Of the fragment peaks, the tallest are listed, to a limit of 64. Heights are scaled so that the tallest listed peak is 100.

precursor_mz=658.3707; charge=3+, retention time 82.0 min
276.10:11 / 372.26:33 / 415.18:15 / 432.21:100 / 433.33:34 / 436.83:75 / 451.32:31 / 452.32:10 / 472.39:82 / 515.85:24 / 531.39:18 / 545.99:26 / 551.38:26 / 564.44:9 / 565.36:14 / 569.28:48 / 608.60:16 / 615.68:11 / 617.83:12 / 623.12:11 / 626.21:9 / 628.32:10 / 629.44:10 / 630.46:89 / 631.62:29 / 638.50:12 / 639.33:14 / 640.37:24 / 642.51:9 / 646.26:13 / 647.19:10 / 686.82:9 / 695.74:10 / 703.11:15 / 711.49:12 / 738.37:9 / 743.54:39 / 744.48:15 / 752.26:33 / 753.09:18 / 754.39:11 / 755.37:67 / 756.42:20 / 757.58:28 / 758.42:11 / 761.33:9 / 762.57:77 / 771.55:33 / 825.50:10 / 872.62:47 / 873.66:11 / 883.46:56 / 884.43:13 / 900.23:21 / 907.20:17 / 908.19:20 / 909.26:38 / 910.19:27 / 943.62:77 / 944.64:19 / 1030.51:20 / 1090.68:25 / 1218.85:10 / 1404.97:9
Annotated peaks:
432.21,y3
569.28,y4
755.37,y6
883.46,y7
1030.51,y8
515.85,y8²⁺
551.38,y9²⁺
615.68,y10²⁺
531.39,b2
630.46,b3
743.54,b4
372.26,b4²⁺
872.62,b5
436.83,b5²⁺
943.62,b6
472.39,b6²⁺
1090.68,b7
545.99,b7²⁺
1218.85,b8
1404.97,b10
703.11,b10²⁺
771.55,b11²⁺
900.23,b13²⁺
415.18,y3-NH3
639.33,y5-NH3
738.37,y6-NH3
762.57,b11-H2O²⁺
433.33,y3 M+1
631.62,b3 M+1
744.48,b4 M+1
756.42,y6 M+1
873.66,b5 M+1
884.43,y7 M+1
944.64,b6 M+1
Likeliest peptide: [TMTpro]-LLVLEAFQVSHPC[Carbamidomethyl]R (firm, 99%)
PTMs: a TMTpro tag on the N-terminus and carbamidomethylation on C13
Monoisotopic mass: 1972.0889 Da
Error: +0.7 ppm
Bond coverage: 10 of 13
From protein: Maleylacetoacetate isomerase (GSTZ1, O43708)
Species: Homo sapiens
Stretches of unproven order: L1-L2, V9-S10, P12-C13

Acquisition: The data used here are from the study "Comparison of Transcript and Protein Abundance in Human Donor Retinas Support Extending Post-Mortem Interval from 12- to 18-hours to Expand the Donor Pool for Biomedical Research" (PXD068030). Organism(s): Homo sapiens. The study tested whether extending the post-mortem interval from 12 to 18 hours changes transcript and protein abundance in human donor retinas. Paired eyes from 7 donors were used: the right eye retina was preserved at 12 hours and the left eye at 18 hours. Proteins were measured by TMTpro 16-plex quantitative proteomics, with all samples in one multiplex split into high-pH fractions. The sample: material: retina (macular punch inferior to fovea); mixed in multiplex: post-mortem interval 12 h and 18 h, 7 donors; fraction: high pH fraction 34% acetonitrile. Peptides were produced with trypsin as the protease. Mass spectrometer Orbitrap Eclipse, fragmentation CID. The fragment scans are low resolution (about ±0.5 m/z).